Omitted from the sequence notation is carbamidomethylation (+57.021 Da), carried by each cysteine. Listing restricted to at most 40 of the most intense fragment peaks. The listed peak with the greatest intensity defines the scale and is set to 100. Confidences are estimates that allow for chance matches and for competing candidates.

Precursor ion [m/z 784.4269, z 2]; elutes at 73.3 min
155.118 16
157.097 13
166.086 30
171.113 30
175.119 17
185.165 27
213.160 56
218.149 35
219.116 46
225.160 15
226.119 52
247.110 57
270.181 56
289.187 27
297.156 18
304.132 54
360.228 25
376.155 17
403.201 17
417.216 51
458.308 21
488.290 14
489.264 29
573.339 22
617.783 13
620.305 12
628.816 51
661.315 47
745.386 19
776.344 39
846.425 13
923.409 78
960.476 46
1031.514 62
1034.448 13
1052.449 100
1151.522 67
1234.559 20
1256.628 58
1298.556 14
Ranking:
  LVVPQAGGTGN(deam)DVLAR (0.98)
Modifications: deamidation on N11
Elemental formula: C67H114N20O23
Error: +1.7 ppm
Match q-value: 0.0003
From protein: Extra-cytoplasmic solute receptor protein (bug, Q1LD59)
Organism: Cupriavidus metallidurans
Observed mass: 1566.839 Da
Residues the ladder does not order: L1-V2, P4-Q5, G10-N11, V13-A15
Peaks accounted for:
155.118 16 n/a
157.097 13 n/a
166.086 30 n/a
171.113 30 n/a
175.119 17 y1
185.165 27 a2
213.160 56 b2
218.149 35 n/a
219.116 46 n/a
225.160 15 n/a
226.119 52 n/a
247.110 57 n/a
270.181 56 n/a
289.187 27 n/a
297.156 18 internal PQA
304.132 54 n/a
360.228 25 n/a
376.155 17 n/a
403.201 17 n/a
417.216 51 n/a
458.308 21 y4
488.290 14 n/a
489.264 29 n/a
573.339 22 y5
617.783 13 n/a
620.305 12 y13-NH3 2+
628.816 51 y13 2+
661.315 47 n/a
745.386 19 y7
776.344 39 n/a
846.425 13 y8
923.409 78 n/a
960.476 46 y10
1031.514 62 y11
1034.448 13 n/a
1052.449 100 n/a
1151.522 67 n/a
1234.559 20 n/a
1256.628 58 y13
1298.556 14 n/a

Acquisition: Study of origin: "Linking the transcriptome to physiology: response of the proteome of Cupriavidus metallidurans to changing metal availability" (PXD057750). The biological material was derived from Cupriavidus metallidurans CH34. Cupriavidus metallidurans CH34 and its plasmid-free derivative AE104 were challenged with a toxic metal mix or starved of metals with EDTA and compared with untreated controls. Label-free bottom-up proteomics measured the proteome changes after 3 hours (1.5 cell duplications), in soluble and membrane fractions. Recorded for this sample: medium: Tris-buffered mineral salt medium with sodium gluconate. Protease used: trypsin. Spectra from Orbitrap Exploris 480, fragmentation method HCD.